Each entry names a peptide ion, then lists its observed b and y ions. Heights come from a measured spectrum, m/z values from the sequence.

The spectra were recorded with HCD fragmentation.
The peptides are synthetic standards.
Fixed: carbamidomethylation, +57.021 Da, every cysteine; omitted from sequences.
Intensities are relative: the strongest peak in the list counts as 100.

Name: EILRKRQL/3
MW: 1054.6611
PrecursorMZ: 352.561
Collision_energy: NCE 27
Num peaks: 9
132.102 5 y1
243.134 3 b2
350.732 60 y5 2+
398.761 31 b6 2+
407.275 100 y6 2+
416.262 6 y3
462.791 86 b7 2+
463.817 29 y7 2+
544.357 7 y4

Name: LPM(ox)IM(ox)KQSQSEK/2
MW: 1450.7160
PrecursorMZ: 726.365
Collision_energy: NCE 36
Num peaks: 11
147.113 77 y1
211.144 27 b2
276.155 23 y2
358.180 86 b3
363.187 94 y3
481.246 32 b8 2+
578.278 100 y5
669.823 94 y11 2+
706.337 33 y6
834.432 45 y7
981.467 40 y8

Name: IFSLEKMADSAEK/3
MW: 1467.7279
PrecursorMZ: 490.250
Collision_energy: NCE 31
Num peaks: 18
147.113 13 y1
261.160 16 b2
276.155 6 y2
347.193 3 y3
348.192 4 b3
434.225 21 y4
440.216 9 y8 2+
504.737 12 y9 2+
549.251 9 y5
561.279 16 y10 2+
561.779 6 b10 2+
604.795 100 y11 2+
620.289 20 y6
678.329 69 y12 2+
751.329 34 y7
879.424 22 y8
1008.467 21 y9
1122.550 1 b10

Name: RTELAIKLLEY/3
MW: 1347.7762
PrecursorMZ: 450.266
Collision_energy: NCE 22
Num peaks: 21
182.081 100 y1
250.645 2 b4 2+
258.156 1 b2
286.164 5 b5 2+
311.124 6 y2
387.199 24 b3
389.739 5 y6 2+
406.753 1 b7 2+
425.258 1 y7 2+
463.295 20 b8 2+
500.283 42 b4
519.837 29 b9 2+
537.292 2 y4
571.320 38 b5
584.358 61 b10 2+
665.387 16 y5
684.404 79 b6
778.471 19 y6
812.499 8 b7
849.508 5 y7
925.583 2 b8

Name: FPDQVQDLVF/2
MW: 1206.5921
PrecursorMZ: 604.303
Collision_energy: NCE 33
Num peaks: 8
166.086 100 y1
265.155 18 y2
488.214 14 b4
587.282 30 b5
715.341 10 b6
830.368 82 b7
943.452 24 b8
1042.520 7 b9

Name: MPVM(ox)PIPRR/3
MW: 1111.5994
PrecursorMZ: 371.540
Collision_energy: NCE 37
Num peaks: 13
175.119 100 y1
214.640 13 y3 2+
271.182 5 y4 2+
319.708 52 y5 2+
328.169 3 b3
331.220 3 y2
393.226 13 y6 2+
428.273 48 y3
442.760 10 y7 2+
491.287 7 y8 2+
541.357 6 y4
638.410 46 y5
785.445 1 y6

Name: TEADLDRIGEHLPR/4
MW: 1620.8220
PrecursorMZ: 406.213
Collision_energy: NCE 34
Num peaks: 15
175.119 61 y1
231.098 23 b2
261.661 31 y4 2+
272.172 85 y2
385.256 43 y3
402.563 26 y10 3+
440.905 18 y11 3+
464.585 18 y12 3+
489.286 40 y8 2+
522.315 24 y4
546.799 57 y9 2+
603.341 82 y10 2+
660.855 100 y11 2+
696.373 15 y12 2+
708.379 12 y6